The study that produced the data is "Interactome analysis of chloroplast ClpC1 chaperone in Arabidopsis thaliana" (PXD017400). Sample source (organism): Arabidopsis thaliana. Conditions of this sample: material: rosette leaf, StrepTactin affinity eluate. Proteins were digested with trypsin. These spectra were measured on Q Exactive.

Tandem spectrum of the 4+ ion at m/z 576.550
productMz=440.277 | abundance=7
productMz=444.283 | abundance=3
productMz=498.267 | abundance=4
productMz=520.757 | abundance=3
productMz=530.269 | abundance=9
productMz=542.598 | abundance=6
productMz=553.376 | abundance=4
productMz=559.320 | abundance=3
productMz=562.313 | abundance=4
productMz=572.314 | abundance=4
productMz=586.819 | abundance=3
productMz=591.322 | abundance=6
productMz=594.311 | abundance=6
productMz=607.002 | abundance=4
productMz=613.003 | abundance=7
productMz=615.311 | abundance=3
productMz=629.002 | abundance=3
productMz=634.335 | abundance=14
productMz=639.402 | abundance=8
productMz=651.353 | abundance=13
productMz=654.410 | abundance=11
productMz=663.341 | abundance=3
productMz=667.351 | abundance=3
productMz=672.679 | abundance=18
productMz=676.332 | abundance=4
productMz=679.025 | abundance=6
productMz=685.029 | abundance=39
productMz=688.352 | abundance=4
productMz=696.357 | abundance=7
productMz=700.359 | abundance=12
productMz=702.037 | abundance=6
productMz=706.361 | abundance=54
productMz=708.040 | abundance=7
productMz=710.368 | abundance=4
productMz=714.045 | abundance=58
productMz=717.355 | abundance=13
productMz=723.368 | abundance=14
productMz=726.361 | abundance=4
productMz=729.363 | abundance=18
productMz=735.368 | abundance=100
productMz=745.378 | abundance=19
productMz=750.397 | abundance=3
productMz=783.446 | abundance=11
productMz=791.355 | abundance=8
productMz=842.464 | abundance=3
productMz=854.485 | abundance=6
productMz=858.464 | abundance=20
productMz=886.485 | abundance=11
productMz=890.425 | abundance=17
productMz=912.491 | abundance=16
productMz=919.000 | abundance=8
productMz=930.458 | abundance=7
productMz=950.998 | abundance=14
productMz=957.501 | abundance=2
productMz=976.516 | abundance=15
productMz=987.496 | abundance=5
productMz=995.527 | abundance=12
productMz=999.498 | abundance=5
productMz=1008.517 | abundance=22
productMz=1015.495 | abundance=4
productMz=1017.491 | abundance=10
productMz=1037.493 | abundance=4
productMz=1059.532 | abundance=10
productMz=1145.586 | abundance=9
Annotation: 440.277: y3, 498.267: y8-CH4SO^2, 530.269: y8^2, 562.313: y13^3, 591.322: y14^3, 594.311: y9^2, 634.335: y15^3, 654.410: y5, 672.679: y16^3, 696.357: b12^2, 706.361: y17^3, 710.368: b18^3, 735.368: y18^3, 783.446: y6, 854.485: y14-CH4SO^2, 886.485: y14^2, 912.491: y7, 919.000: y15-CH4SO^2, 950.998: y15^2, 976.516: y16-CH4SO^2, 995.527: y8-CH4SO, 999.498: y16-H2O^2, 1008.517: y16^2, 1059.532: y8
ID: VSTDESDRLLKM(+15.99)EETLHKR
Reliability: near certain, 99%
Modifications: oxidation on M12 | Chemical formula: C95H163N29O35S | Monoisotopic mass: 2302.1587 Da | Bond coverage: 13 of 18 | From protein: Chaperone protein ClpC1, chloroplastic (CLPC1, Q9FI56) | Position in protein: 591-609 | Organism: Arabidopsis thaliana | Measured neutral mass: 2302.171 Da | Residues the ladder does not order: D7-L10, T15-L16, H17-K18